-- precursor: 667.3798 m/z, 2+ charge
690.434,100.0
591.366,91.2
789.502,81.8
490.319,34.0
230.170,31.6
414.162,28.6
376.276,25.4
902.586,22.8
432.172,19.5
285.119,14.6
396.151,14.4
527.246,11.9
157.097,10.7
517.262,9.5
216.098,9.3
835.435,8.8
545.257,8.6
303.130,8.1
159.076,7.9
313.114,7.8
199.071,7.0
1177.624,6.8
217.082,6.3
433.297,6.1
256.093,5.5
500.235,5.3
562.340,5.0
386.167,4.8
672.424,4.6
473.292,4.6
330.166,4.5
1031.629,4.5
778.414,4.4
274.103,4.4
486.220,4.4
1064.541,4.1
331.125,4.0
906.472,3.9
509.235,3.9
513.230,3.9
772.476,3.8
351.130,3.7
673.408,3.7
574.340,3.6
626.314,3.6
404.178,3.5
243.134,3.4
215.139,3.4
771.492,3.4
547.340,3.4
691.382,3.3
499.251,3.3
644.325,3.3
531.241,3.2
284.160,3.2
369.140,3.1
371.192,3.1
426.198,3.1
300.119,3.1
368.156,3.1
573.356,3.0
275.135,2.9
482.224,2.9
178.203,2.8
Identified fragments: 159.08 b2, 199.07 internal SE-H2O, 215.14 internal EI-CO, 216.10 b3, 217.08 internal SE, 230.17 cleaved tag, 243.13 internal EI, 256.09 internal GSE-H2O, 274.10 internal GSE, 275.14 a4, 285.12 b4-H2O, 303.13 b4, 330.17 internal SEI, 331.13 internal GGSE, 376.28 y1, 404.18 a5, 414.16 b5-H2O, 432.17 b5, 473.29 y2-NH3, 490.32 y2, 517.26 a6, 527.25 b6-H2O, 545.26 b6, 573.36 y3-H2O, 574.34 y3-NH3, 591.37 y3, 626.31 b7-H2O, 644.33 b7, 672.42 y4-H2O, 673.41 y4-NH3, 690.43 y4, 771.49 y5-H2O, 772.48 y5-NH3, 789.50 y5, 902.59 y6, 1031.63 y7
Possible sequences:
  TGGSEIVVTNK[TMT6plex] (near certain, 99%)
Theoretical neutral mass: 1332.7452 Da
Matched intensity: 81%
Observed mass: 1332.745 Da

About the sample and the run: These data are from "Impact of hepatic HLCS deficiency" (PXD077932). Taxon: Mus musculus. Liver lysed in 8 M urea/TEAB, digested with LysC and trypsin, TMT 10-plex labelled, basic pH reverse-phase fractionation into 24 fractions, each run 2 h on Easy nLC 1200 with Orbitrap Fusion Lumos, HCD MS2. Sample details: run type: fraction series; material: liver; genotype: Hlcs floxed; time: 24 h fasted; tmt mix: eGFP-injected control and iCre-injected Hlcs liver knockout; fraction: 11. The proteins underwent trypsin digestion. Data were collected with HCD fragmentation on Orbitrap Fusion Lumos.